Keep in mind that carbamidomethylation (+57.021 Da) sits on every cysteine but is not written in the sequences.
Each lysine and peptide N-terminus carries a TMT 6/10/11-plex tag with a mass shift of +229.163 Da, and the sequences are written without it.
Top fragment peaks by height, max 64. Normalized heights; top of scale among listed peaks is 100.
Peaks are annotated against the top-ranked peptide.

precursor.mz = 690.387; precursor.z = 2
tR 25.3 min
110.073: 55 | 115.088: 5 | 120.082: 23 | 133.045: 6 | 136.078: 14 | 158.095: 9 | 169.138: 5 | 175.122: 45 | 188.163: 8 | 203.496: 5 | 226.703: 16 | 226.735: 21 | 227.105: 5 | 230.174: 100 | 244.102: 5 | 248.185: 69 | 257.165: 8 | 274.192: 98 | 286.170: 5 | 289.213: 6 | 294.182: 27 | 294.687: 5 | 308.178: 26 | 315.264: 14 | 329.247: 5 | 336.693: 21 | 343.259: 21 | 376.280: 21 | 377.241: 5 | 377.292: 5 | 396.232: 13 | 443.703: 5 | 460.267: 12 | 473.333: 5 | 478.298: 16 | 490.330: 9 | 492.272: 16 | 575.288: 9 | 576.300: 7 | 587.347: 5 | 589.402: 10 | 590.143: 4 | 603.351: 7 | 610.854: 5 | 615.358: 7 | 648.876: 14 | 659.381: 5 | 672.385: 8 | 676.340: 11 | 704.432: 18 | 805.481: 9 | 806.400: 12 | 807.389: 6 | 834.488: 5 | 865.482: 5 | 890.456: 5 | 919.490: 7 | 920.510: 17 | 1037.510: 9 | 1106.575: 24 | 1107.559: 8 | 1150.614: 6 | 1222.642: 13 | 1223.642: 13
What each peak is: 120.082 = Imm-F | 158.095 = y1-NH3 | 175.122 = y1 | 230.174 = whole tag | 257.165 = y2-NH3 | 274.192 = y2 | 315.264 = a1 | 343.259 = b1 | 460.267 = y4 | 490.330 = b2 | 575.288 = y5 | 589.402 = b3 | 676.340 = y6 | 704.432 = b4 | 805.481 = b5 | 920.510 = b6 | 1037.510 = y9 | 1106.575 = b8
Call: IFVDTDADVR, probability 99%
PTMs: only the fixed ones
Molecular formula: C58[13C]4H99N14[15N]O20
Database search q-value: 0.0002
Observed mass: 1378.759 Da
Residues the ladder does not order: A7-D8

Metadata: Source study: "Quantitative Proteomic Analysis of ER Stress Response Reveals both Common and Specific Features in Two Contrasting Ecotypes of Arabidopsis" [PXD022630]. Sampled organism(s): Arabidopsis thaliana. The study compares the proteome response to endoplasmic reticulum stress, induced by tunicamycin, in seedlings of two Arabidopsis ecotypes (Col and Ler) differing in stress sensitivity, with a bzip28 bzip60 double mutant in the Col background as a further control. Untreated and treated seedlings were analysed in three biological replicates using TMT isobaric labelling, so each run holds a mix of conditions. Experimental condition: material: whole seedlings. Enzyme: trypsin. The instrument in this experiment was Q Exactive; ions were fragmented by HCD.